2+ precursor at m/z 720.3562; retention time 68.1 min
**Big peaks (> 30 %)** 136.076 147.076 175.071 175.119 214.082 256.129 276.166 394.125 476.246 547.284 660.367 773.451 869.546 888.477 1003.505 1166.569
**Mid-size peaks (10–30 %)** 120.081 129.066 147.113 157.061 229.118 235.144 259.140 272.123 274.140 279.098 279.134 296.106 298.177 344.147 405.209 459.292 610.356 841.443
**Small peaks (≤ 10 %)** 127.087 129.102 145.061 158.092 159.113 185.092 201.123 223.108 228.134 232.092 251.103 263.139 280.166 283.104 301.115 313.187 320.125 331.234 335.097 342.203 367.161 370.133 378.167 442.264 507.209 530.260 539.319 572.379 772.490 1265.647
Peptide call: SSVYDDLLAAETR - very strong, 99%
PTMs: none
Chemical formula: C61H98N16O24
Calculated mass: 1438.6940 Da
Share of listed intensity explained: 76%
Taxon: Salpingoeca rosetta
Measured neutral mass: 1438.698 Da
Marked peaks: 136.076 imm(Y), 147.076 a2, 157.061 b2-H2O, 158.092 y1-NH3, 175.071 b2, 175.119 y1, 201.123 int(DL-CO), 229.118 int(DL), 235.144 int(VY-CO), 251.103 int(YD-CO), 256.129 b3-H2O, 259.140 y2-NH3, 263.139 int(VY), 272.123 int(AAE), 274.140 b3, 276.166 y2, 279.098 int(YD), 342.203 int(DLL), 344.147 int(DDL), 378.167 int(VYD), 394.125 int(YDD), 405.209 y3, 476.246 y4, 507.209 int(YDDL), 530.260 y5-NH3, 547.284 y5, 660.367 y6, 773.451 y7, 888.477 y8, 1003.505 y9, 1166.569 y10, 1265.647 y11

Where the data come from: Protein digestion was performed with trypsin.